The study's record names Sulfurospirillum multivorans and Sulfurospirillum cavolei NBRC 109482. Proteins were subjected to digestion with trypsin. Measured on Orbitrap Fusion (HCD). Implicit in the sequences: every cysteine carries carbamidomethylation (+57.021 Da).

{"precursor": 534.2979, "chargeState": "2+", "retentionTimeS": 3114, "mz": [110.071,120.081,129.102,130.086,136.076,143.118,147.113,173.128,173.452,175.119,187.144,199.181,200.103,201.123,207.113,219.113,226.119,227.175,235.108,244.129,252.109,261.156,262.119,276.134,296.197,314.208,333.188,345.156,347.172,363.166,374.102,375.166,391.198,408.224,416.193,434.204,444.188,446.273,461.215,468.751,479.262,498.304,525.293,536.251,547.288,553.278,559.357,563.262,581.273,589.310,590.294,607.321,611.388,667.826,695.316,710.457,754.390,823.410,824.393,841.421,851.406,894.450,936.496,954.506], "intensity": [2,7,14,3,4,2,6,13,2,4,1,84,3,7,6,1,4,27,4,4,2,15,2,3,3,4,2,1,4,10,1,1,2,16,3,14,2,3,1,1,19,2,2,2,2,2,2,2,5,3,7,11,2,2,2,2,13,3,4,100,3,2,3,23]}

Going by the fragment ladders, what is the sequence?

Charge 2+ and m/z 534.2979 put the neutral mass of the precursor at 1066.581 Da.

y series read C-terminus first; origin at water plus a proton (19.018):
y1 147.113: +128.095 = K
y2 261.156: +114.043 = N
y3 408.224: +147.068 = F
y4 479.262: +71.038 = A
y5 607.321: +128.059 = Q
y6 754.390: +147.069 = F
y7 841.421: +87.031 = S
y8 954.506: +113.085 = L/I
MH+ exceeds the last y ion by 113.08, corresponding to L/I

The b ladder begins at 1.007 (a proton) and is read from the N-terminus:
b2 227.175: +226.168 = tentatively L/I + L/I
b3 314.208: +87.033 = S

The match is ILSFQAFNK (calculated mass 1066.581 Da). Caveat: nothing in these steps tells L from I.

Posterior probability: 0.99
Peak identities:
120.081 → Imm-F
129.102 → y(1)-H2O
130.086 → y(1)-NH3
147.113 → y(1)
173.128 → int. LS-CO
199.181 → a(2)
200.103 → int. QA
201.123 → int. LS
207.113 → int. SF-CO
219.113 → int. AF
227.175 → b(2)
235.108 → int. SF
244.129 → y(2)-NH3
261.156 → y(2)
262.119 → int. FN
276.134 → int. FQ
296.197 → b(3)-H2O
314.208 → b(3)
345.156 → int. SFQ-H2O
347.172 → int. FQA
363.166 → int. SFQ
391.198 → y(3)-NH3
408.224 → y(3)
434.204 → int. SFQA
461.215 → int. QAFN
468.751 → y(8)-H2O^2+
479.262 → y(4)
525.293 → prec-H2O^2+
590.294 → y(5)-NH3
607.321 → y(5)
754.390 → y(6)
823.410 → y(7)-H2O
824.393 → y(7)-NH3
841.421 → y(7)
936.496 → y(8)-H2O
954.506 → y(8)